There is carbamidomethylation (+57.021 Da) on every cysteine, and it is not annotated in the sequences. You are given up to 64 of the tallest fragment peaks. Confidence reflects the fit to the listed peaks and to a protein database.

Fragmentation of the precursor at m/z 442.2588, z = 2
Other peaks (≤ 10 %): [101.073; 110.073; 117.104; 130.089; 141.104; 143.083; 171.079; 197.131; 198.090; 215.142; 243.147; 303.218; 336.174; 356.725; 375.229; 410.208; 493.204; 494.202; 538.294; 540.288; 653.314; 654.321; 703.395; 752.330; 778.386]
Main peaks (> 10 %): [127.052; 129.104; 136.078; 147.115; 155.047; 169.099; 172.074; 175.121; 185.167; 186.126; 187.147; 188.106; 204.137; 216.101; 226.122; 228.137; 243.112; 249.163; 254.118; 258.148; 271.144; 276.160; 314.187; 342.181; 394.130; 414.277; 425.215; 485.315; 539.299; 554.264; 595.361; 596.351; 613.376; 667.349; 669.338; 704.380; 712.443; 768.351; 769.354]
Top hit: GNVQAPIGK
Confidence in the match: high
Modified residues: none | Molecular formula: C38H66N12O12 | Theoretical neutral mass: 882.4923 Da | Error: +12.1 ppm | Share of listed intensity explained: 40% | Peptide ends: one end was not made by the enzyme | Residues the ladder does not order: G1-N2, P6-I7
What each peak is: 147.115 y1+ | 204.137 y2+ | 414.277 y4+ | 485.315 y5+ | 613.376 y6+ | 712.443 y7+ | 356.725 y7++ | 172.074 b2+ | 271.144 b3+ | 129.104 y1-H2O+ | 130.089 y1-NH3+ | 186.126 y2-H2O+ | 596.351 y6-NH3+ | 155.047 b2-NH3+ | 254.118 b3-NH3+ | 243.147 a3+ | 342.181 internal NVQ | 101.073 immonium Q

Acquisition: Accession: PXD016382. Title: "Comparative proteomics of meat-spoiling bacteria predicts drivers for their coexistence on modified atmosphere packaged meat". Protein cleavage by trypsin. Mass spectrometer Q Exactive HF-X, fragmentation HCD.